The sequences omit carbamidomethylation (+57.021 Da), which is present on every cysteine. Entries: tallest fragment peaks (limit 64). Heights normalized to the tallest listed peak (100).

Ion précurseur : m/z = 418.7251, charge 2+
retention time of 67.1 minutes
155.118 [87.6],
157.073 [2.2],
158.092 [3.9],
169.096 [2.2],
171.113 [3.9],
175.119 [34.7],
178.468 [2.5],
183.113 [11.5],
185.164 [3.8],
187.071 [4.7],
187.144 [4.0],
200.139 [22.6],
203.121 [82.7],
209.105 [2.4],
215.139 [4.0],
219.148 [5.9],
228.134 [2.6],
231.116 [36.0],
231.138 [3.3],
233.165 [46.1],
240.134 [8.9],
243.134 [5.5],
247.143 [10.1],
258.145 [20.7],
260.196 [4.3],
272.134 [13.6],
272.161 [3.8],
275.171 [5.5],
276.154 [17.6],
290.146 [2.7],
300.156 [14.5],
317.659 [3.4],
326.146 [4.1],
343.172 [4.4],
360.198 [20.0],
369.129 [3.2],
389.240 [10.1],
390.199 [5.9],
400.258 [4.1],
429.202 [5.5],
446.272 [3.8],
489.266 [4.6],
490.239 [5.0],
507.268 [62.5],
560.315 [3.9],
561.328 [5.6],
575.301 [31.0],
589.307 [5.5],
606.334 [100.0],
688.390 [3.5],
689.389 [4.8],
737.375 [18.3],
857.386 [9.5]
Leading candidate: VMVFANR
Match probability: 99%
PTMs: none
Matched intensity: 51%
Order not fixed by the main ion series: A5-N6
Assignments: 606.334 is y(5), 203.121 is a(2), 507.268 is y(4), 231.116 is b(2), 175.119 is y(1), 360.198 is y(3), 737.375 is y(6), 272.134 is y(2)-NH3, 247.143 is internal VF, 219.148 is internal VF-CO, 589.307 is y(5)-NH3, 490.239 is y(4)-NH3, 343.172 is y(3)-NH3, 158.092 is y(1)-NH3

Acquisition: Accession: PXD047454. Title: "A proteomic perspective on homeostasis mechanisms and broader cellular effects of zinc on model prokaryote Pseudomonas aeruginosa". The biological source of the sample is Pseudomonas aeruginosa PAO1. Cell pellets lysed in HEPES/SDS, benzonase, DTT/iodoacetamide, magnetic bead (SP3-like) clean-up, trypsin digestion; C18 nanoLC 240-min gradient on Q Exactive, DDA top10 and DIA 24 m/z windows. Sample conditions: material: cells; medium: M9 minimal medium; time: 16 h (mid-log phase). Protein digestion was performed with trypsin. Instrument of acquisition: Q Exactive.